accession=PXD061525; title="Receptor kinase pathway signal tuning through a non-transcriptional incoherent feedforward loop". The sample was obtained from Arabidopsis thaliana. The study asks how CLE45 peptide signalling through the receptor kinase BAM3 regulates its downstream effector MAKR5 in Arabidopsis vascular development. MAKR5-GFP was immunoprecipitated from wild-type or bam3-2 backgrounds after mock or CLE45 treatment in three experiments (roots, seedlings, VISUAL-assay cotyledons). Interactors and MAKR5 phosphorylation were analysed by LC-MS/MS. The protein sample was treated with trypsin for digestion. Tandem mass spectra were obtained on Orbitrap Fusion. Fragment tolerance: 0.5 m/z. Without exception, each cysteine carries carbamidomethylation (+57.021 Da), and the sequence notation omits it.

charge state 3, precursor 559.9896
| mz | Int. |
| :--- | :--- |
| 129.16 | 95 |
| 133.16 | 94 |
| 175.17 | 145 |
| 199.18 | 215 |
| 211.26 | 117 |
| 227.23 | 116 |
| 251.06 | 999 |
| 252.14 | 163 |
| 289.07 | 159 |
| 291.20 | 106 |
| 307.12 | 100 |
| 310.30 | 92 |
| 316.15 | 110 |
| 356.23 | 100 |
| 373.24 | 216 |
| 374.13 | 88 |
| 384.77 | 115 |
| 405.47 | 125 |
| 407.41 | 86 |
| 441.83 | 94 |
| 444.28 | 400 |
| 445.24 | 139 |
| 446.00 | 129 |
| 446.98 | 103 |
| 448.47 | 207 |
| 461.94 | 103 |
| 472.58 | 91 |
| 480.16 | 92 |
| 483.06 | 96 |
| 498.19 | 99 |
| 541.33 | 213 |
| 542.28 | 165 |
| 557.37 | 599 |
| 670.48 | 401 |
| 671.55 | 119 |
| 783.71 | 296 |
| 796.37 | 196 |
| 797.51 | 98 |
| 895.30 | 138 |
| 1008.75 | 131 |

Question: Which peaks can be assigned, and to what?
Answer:
mz,ion
175.17,y1
356.23,y3-NH3
373.24,y3
441.83,y8++
444.28,y4
445.24,y4 isotope
448.47,b9++
557.37,y5
670.48,y6
671.55,y6 isotope
796.37,b8
797.51,b8 isotope

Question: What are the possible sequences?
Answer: LGQDDGPIVLILAPTR
Estimated probability: 99%

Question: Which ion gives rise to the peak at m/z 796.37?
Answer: Peak at m/z 796.37, assigned b8: the first 8 residues (LGQDDGPI), charge 1+.

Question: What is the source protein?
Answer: DEAD-box ATP-dependent RNA helicase 30 (RH30, Q8W4R3), residues 233 to 248 (not unique: other genes encoding it, 2).